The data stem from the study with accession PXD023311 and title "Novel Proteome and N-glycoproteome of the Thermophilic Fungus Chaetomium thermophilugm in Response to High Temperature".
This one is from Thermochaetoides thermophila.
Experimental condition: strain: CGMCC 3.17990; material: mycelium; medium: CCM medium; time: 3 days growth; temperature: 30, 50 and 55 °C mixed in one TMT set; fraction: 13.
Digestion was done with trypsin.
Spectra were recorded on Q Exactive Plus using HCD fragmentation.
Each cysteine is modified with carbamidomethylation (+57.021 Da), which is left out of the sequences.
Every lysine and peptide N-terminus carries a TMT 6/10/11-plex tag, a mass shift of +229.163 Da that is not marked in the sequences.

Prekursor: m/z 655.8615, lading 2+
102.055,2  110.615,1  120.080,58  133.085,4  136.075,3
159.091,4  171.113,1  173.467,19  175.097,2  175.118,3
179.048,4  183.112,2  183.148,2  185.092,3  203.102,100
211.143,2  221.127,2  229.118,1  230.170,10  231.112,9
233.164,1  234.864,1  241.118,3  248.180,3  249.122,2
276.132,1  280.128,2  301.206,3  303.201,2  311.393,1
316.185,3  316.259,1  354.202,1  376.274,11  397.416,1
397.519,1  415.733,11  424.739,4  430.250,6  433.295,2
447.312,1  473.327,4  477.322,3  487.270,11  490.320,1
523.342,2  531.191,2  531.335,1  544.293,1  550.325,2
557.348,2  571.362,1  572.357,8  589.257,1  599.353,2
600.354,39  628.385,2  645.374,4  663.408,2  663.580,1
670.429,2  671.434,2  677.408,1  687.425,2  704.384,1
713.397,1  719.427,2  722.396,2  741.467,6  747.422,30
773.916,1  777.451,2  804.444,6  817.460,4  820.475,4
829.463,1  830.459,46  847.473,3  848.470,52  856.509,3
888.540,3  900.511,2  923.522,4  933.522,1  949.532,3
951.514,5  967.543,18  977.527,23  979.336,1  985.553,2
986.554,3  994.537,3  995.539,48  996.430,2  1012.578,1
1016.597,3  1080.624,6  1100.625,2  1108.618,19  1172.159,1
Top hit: AEGIFTFLPS [confident, 99%]
Mods: only the fixed ones; Molecular formula: C60[13C]4H96N11[15N]O17; Monoisotopic mass: 1309.7121 Da; Precursor error: -2.8 ppm; Precursor neutral mass: 1309.708 Da
Annotation: immonium E 102.06 | immonium F 120.08 | GI internal 171.11 | LP-CO internal 183.15 | y2-H2O+ 185.09 | y2+ 203.10 | LP internal 211.14 | FT-CO internal 221.13 | intact tag 230.17 | FT-H2O internal 231.11 | FT internal 249.12 | b1+ 301.21 | y3+ 316.19 | b2+ 430.25 | b3+ 487.27 | a4+ 572.36 | b4+ 600.35 | a5+ 719.43 | b5+ 747.42 | a6+ 820.48 | b6-H2O+ 830.46 | b6+ 848.47 | a7+ 967.54 | b7-H2O+ 977.53 | b7+ 995.54 | a8+ 1080.62 | b8+ 1108.62